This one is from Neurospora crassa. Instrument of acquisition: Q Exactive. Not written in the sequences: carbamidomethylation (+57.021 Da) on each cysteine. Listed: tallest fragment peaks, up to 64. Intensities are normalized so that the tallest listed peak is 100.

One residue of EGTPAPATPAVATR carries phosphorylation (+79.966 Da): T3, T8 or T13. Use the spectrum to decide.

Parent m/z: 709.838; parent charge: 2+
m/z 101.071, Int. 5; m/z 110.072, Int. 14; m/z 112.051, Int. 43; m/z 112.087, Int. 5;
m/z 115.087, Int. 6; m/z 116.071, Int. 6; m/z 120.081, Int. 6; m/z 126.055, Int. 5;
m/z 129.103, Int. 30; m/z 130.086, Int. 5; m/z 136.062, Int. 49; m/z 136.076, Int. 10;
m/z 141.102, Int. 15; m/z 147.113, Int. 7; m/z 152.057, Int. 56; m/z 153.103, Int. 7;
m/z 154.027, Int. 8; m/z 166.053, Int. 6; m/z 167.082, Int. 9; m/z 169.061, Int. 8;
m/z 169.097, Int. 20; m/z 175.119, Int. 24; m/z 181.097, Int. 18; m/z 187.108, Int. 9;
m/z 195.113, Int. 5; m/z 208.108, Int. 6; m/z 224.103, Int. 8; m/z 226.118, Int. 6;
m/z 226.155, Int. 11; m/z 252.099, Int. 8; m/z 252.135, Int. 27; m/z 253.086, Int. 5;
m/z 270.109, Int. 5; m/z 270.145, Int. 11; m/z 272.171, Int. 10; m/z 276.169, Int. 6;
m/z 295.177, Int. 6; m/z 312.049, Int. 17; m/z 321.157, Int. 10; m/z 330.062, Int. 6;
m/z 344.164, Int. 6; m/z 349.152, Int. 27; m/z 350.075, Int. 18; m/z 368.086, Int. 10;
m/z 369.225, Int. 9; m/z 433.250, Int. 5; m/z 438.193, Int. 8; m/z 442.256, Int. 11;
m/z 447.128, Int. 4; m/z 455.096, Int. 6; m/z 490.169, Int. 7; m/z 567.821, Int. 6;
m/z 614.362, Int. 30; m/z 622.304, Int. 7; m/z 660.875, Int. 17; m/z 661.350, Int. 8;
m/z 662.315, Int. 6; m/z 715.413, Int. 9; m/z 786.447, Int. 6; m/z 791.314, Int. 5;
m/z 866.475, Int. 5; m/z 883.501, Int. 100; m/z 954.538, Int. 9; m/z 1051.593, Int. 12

The modification lies on T3, hence EGT[Phospho]PAPATPAVATR. y9^2+ at 442.256, y9 at 883.501 and y11 at 1051.593: consistent with T3, not with T8. ion(s): y6 at 614.362, y9 at 883.501 and y11 at 1051.593 | fits: T3 | does not fit: T13.

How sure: 99%
What each peak is: R-NH3 immonium (112.087); b2-H2O (169.061); y1 (175.119); PAT-H2O internal (252.135); b3-H3PO4 (270.109); PAT internal (270.145); y2 (276.169); b3-H2O (350.075); b3 (368.086); y9-H2O^2+ (433.250); y9^2+ (442.256); b4-H2O (447.128); y12-H3PO4^2+ (567.821); y6 (614.362); y7 (715.413); y8 (786.447); y9-NH3 (866.475); y9 (883.501); y10 (954.538); y11 (1051.593)